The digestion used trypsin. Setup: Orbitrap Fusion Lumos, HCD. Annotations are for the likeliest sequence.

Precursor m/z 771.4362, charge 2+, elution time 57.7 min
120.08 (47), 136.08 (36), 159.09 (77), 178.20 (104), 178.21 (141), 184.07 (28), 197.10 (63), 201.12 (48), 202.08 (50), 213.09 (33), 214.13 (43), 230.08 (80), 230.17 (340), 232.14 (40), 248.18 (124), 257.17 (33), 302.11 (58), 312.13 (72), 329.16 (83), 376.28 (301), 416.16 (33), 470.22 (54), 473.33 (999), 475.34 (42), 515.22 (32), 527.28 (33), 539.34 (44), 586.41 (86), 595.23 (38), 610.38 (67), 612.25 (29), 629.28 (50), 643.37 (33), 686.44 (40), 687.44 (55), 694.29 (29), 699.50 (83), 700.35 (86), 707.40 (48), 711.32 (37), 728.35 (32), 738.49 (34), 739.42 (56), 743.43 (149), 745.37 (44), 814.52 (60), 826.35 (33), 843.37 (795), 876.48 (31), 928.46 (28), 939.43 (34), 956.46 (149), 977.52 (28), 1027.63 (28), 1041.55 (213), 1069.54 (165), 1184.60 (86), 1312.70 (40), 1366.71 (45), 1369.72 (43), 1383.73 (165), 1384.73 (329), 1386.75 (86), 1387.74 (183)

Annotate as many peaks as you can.
376.28,y1 +K[+229.1629]
473.33,y2 +P
586.41,y3 +I
699.50,y4 +L
814.52,y5 +D
1027.63,y7 +NV
214.13,b2 +GR
329.16,b3 +D
629.28,b5 +WN
728.35,b6 +V
843.37,b7 +D
956.46,b8 +L
1069.54,b9 +I
197.10,b2-NH3
312.13,b3-NH3
612.25,b5-NH3
711.32,b6-NH3
826.35,b7-NH3
939.43,b8-NH3
470.22,b8-NH3++
700.35,a6
928.46,a8
1041.55,a9
302.11,internal DW
416.16,internal DWN
515.22,internal DWNV
159.09,immonium W
230.17,tag ion

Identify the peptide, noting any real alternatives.
1. GRDWNVDLIPK[+229.1629], 0.99

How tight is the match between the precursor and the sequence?
m/z calculated: 771.4355. Resulting error: +0.9 ppm.

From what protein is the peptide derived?
Rab GDP dissociation inhibitor alpha (Gdi1, P50396), residues 69 to 79; it is shared, with other genes numbering 1.

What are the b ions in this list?
b2, b3, b5, b6, b7, b8 and b9.